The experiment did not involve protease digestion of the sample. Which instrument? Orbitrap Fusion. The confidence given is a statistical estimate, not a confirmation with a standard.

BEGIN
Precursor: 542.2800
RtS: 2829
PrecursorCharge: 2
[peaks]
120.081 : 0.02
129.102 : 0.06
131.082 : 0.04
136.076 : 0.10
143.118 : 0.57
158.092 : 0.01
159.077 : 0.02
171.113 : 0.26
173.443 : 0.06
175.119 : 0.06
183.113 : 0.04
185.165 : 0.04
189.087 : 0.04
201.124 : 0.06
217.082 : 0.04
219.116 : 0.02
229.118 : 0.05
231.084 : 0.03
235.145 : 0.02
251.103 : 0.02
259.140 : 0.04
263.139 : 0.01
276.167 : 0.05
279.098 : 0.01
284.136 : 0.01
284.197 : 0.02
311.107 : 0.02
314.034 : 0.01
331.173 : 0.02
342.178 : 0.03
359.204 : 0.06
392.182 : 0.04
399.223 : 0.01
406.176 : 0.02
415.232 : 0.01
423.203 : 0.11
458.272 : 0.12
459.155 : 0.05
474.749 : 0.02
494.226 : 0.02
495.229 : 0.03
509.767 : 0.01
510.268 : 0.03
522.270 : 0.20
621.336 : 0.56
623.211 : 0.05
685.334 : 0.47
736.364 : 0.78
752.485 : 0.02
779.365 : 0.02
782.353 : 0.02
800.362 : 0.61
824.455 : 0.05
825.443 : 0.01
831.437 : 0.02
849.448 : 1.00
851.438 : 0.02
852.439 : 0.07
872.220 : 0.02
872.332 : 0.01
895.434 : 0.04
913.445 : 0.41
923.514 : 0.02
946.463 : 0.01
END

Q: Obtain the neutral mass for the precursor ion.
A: (m/z − 1.00728) × 2 = 1082.545 Da.

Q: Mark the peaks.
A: y1 +R (175.119), y2 +T (276.167), y3 +M(+15.99) (423.203), y4 +V (522.270), y5 +Y (685.334), y6 +D (800.362), y7 +L (913.445), b2 +AV (171.113), b3 +L (284.197), b4 +D (399.223), y1-17 (158.092), y2-17 (259.140), y3-64 (359.204), y3-17 (406.176), y4-64 (458.272), y5-64 (621.336), y6-64 (736.364), y6-18 (782.353), y7-64 (849.448), y7-18 (895.434), a2 (143.118), internal LD-28 (201.124), internal LD (229.118), internal YV-28 (235.145), internal DY-28 (251.103), internal YV (263.139), internal DY (279.098), internal LDY (392.182), immonium Y (136.076)

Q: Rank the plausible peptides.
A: AVLDYVM(+15.99)TR
Conf.: confident

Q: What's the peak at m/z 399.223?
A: At m/z 399.223: b4, corresponding to the first 4 residues (AVLD), charge 1+.

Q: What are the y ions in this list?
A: y1, y2, y3, y4, y5, y6 and y7.

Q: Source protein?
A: Protein ABHD13 (ABHD13, Q7L211), residues 171 to 179.